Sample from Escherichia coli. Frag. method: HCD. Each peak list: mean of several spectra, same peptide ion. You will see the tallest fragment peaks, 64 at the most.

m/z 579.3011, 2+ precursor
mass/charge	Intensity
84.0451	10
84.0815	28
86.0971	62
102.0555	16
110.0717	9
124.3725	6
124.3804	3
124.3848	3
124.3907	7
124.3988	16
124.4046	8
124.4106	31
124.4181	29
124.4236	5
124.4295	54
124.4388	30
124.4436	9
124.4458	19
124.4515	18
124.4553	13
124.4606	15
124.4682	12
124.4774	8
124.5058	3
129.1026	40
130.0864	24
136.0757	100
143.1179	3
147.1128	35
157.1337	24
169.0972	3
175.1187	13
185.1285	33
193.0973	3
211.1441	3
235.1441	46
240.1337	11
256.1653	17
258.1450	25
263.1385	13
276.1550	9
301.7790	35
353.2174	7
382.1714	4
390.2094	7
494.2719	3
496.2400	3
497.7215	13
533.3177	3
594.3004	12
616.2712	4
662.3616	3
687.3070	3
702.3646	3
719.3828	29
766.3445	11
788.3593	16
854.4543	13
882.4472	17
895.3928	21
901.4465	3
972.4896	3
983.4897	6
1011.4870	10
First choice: RQLYTGYEK, probability 99%
Modifications: none | Calculated monoisotopic mass: 1156.5877 Da | Matched intensity: 41% | Protein: Citrate synthase (gltA, P0ABH7) | Taxon: Escherichia coli
Explained peaks: y1 147.1128, y2 276.1550, y4 496.2400, b5 662.3616, b6 719.3828, b7 882.4472, b8 1011.4870, y1-H2O 129.1026, y1-NH3 130.0864, y2-H2O 258.1450, y8-H2O 983.4897, a7 854.4543, Imm-E-H2O 84.0451, Imm-K-NH3 84.0815, Imm-L/I 86.0971, Imm-E 102.0555, Imm-Y 136.0757